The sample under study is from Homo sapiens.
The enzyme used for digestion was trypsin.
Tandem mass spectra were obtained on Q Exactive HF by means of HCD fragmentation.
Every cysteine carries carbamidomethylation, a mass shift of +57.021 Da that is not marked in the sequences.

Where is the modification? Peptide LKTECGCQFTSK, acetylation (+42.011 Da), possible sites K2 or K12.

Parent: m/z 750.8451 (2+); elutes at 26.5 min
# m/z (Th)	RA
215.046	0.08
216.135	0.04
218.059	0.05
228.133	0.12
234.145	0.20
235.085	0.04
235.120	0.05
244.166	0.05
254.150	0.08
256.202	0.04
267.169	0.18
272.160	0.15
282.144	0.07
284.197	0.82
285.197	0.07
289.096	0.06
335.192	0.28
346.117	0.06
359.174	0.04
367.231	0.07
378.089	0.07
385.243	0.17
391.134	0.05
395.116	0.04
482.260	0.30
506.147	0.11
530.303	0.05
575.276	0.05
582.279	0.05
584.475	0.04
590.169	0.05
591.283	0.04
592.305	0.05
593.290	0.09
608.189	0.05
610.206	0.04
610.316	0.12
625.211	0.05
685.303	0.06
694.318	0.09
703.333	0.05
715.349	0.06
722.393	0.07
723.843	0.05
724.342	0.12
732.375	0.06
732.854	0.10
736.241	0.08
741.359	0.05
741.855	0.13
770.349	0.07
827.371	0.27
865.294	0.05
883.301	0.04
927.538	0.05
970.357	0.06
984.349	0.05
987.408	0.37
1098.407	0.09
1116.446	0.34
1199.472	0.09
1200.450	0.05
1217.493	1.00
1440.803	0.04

Ion(s) b_2+ at 284.197, y_8+ at 987.408 and y_10+ at 1217.493: match for K2, no match for K12. Position of the modification: K2. Written out: LK(+42.01)TECGCQFTSK.

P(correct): 99%
Fragment matches: y_2+ at 234.145, y_3+ at 335.192, y_4+ at 482.260, y_5+ at 610.316, y_6+ at 770.349, y_7+ at 827.371, y_8+ at 987.408, y_9+ at 1116.446, y_10+ at 1217.493, b_2+ at 284.197, b_3+ at 385.243, y_2-H2O+ at 216.135, y_5-H2O+ at 592.305, y_5-NH3+ at 593.290, y_10-H2O+ at 1199.472, y_11-H2O++ at 685.303, b_2-NH3+ at 267.169, b_3-H2O+ at 367.231, a_2+ at 256.202, int. CG at 218.059, int. K(+42.01)T-CO at 244.166, int. K(+42.01)T-H2O at 254.150, int. K(+42.01)T at 272.160, int. CQ at 289.096, int. GCQ at 346.117, int. CGC at 378.089, int. CGCQ at 506.147